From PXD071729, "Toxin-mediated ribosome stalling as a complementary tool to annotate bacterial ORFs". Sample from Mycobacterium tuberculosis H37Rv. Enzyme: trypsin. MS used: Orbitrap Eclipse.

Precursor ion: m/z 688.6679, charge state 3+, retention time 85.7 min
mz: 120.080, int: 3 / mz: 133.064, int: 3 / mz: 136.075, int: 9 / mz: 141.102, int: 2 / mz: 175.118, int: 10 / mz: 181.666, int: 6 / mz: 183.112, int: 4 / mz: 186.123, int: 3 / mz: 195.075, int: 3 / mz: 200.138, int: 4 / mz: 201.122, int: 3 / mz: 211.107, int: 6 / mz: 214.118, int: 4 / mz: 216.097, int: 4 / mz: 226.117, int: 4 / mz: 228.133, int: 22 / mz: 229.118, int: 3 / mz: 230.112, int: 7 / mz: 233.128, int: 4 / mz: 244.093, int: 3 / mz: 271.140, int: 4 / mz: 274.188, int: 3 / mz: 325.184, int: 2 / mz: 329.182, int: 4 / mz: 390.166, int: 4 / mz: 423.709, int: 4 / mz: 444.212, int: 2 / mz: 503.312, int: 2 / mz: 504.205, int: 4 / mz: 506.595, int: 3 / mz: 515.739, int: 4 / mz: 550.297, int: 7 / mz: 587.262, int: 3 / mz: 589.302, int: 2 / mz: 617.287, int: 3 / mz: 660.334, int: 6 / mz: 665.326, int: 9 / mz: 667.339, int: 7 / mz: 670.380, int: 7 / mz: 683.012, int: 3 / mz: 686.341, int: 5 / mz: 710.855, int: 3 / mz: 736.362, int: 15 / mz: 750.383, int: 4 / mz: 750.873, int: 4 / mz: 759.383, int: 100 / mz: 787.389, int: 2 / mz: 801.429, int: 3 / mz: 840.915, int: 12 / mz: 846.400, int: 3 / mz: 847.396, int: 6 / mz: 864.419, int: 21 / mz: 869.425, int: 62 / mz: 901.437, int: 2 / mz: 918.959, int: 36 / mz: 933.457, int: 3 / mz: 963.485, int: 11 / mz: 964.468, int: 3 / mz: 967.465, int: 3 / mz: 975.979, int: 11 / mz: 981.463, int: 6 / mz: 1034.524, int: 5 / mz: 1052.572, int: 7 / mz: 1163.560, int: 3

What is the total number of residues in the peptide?
18 residues long.

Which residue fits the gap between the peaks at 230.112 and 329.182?
The gap amounts to 99.070; the matching residue is valine (V) at residue mass 99.068.

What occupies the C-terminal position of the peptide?
R = arginine.

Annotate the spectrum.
{"y1 +R": 175.118, "y2 +V": 274.188, "y4 +FE": 550.297, "y5 +D": 665.326, "y6 +A": 736.362, "y7 +Q": 864.419, "y8 +V": 963.485, "y9 +A": 1034.524, "y10 +E": 1163.560, "b2 +TQ": 230.112, "b3 +V": 329.182, "b5 +EE": 587.262, "b6 +V": 686.341, "b7 +T": 787.389, "b8 +N": 901.437, "y7-H2O": 846.400, "y7-NH3": 847.396, "y7-H2O++": 423.709, "a7": 759.383, "imm F": 120.080}

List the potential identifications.
1) TQVEEVTNEAVQADFEVR	near certain